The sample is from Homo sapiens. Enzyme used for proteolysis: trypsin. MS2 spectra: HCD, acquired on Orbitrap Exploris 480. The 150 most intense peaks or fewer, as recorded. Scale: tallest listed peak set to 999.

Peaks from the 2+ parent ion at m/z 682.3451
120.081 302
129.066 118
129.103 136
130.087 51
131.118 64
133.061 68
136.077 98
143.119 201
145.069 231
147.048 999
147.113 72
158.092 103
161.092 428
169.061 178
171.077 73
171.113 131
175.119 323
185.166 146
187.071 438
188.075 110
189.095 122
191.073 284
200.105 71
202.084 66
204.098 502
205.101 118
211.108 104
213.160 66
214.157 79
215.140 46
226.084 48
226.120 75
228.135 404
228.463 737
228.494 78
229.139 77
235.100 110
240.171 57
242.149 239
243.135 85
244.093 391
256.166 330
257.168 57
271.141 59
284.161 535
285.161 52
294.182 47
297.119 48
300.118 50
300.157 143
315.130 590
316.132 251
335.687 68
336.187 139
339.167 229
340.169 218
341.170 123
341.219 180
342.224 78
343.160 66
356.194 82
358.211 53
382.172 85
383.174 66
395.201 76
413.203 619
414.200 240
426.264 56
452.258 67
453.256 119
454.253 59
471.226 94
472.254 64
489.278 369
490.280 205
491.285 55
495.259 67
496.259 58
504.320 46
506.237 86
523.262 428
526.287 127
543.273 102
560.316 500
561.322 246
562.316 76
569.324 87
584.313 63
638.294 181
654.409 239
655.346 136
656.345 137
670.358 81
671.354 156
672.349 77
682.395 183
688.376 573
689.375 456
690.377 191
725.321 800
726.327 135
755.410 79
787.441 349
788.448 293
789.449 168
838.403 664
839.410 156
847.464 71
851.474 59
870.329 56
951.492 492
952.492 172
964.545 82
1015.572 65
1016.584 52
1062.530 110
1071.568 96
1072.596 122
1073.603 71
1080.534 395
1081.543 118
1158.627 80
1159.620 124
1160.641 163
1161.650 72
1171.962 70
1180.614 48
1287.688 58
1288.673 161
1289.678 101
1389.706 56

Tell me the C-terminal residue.
The residue is arginine (R).

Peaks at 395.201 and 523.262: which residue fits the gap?
The gap is 128.061, which matches glutamine (Q), residue mass 128.059.

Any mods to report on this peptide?
Yes, the following: acetylation on the N-terminus.

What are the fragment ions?
175.119,y1
395.201,y3
523.262,y4
638.294,y5
725.321,y6
838.403,y7
951.492,y8
1080.534,y9
171.077,b2
284.161,b3
413.203,b4
526.287,b5
158.092,y1-NH3
506.237,y4-NH3
1062.530,y9-H2O
256.166,a3
300.157,internal-GLE
136.077,Imm-Y
257.168,a3 isotope
285.161,b3 isotope
726.327,y6 isotope
839.410,y7 isotope
952.492,y8 isotope
1081.543,y9 isotope

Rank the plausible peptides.
1. [Acetyl]-AGLELLSDQGYR (99%)

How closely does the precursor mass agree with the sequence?
The m/z calculates to 682.3462, so the error is -1.7 ppm.